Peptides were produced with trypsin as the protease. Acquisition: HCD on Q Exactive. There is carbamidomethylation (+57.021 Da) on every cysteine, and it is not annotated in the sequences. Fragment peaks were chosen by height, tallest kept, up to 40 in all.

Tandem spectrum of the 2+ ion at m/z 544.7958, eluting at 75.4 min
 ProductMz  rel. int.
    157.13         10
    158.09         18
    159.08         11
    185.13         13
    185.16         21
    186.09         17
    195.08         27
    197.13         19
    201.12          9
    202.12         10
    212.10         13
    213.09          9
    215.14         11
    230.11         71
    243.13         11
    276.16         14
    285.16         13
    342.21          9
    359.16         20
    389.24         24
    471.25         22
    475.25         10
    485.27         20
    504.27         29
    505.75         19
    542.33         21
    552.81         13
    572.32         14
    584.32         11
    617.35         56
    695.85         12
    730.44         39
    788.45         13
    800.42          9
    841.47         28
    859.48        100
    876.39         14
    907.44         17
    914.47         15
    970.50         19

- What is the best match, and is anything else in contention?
  TQEILDLEK
How sure: firm

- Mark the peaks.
  202.12 (a2), 212.10 (b2-H2O), 213.09 (b2-NH3), 215.14 (internal EI-CO), 230.11 (b2), 243.13 (internal EI), 276.16 (y2), 359.16 (b3), 389.24 (y3), 471.25 (internal EILD), 485.27 (y8-H2O 2+), 504.27 (y4), 617.35 (y5), 730.44 (y6), 841.47 (y7-H2O), 859.48 (y7), 970.50 (y8-NH3)

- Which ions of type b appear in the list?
  b2 and b3.

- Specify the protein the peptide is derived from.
  lipoate--protein ligase (aq_1952, O67765), residues 47 to 55.

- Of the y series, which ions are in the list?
  y2, y3, y4, y5, y6 and y7.